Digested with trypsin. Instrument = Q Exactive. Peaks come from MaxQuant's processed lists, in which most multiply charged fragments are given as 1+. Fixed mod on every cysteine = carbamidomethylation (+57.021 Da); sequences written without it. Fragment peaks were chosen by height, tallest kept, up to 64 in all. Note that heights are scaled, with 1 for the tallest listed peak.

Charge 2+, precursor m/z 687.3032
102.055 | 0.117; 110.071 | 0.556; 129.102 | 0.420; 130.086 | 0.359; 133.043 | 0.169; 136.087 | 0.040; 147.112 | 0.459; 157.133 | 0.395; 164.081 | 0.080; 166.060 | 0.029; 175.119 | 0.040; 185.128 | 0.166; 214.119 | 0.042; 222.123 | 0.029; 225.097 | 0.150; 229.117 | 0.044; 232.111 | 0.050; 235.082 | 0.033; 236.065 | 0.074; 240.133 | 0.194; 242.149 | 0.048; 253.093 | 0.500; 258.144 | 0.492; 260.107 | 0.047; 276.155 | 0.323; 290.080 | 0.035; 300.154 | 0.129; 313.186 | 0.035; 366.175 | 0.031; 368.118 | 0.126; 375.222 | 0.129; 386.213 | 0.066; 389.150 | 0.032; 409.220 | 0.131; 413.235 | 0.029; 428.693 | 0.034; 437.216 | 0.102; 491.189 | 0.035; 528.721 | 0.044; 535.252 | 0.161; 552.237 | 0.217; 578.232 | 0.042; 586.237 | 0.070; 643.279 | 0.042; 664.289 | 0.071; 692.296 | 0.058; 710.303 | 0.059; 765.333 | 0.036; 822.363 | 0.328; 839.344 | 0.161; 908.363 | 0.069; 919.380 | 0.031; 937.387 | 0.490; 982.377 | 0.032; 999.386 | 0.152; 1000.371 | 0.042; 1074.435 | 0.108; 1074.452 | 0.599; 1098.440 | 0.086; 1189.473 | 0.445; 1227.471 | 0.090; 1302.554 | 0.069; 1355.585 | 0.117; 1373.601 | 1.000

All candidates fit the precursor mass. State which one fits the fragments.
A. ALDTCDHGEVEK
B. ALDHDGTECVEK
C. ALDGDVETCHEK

ALDHDGTECVEK, candidate B.

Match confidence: very strong
Ion assignments: 102.055 (imm(E)) | 110.071 (imm(H)) | 129.102 (y1-H2O) | 130.086 (y1-NH3) | 133.043 (imm(C(cam))) | 147.112 (y1) | 157.133 (a2) | 185.128 (b2) | 225.097 (internal DH-CO) | 229.117 (internal LD) | 232.111 (internal CV-CO) | 253.093 (internal DH) | 258.144 (y2-H2O) | 260.107 (internal CV) | 276.155 (y2) | 290.080 (internal EC) | 300.154 (b3) | 366.175 (internal LDH) | 368.118 (internal DHD) | 375.222 (y3) | 409.220 (a4) | 437.216 (b4) | 491.189 (b9-H2O 2+) | 528.721 (y9-H2O 2+) | 535.252 (y4) | 552.237 (b5) | 586.237 (y10-H2O 2+) | 643.279 (y11-NH3 2+) | 664.289 (y5) | 692.296 (b7-H2O) | 710.303 (b7) | 765.333 (y6) | 822.363 (y7) | 839.344 (b8) | 919.380 (y8-H2O) | 937.387 (y8) | 999.386 (b9) | 1074.452 (y9) | 1098.440 (b10) | 1189.473 (y10) | 1227.471 (b11) | 1302.554 (y11) | 1373.601 (precursor)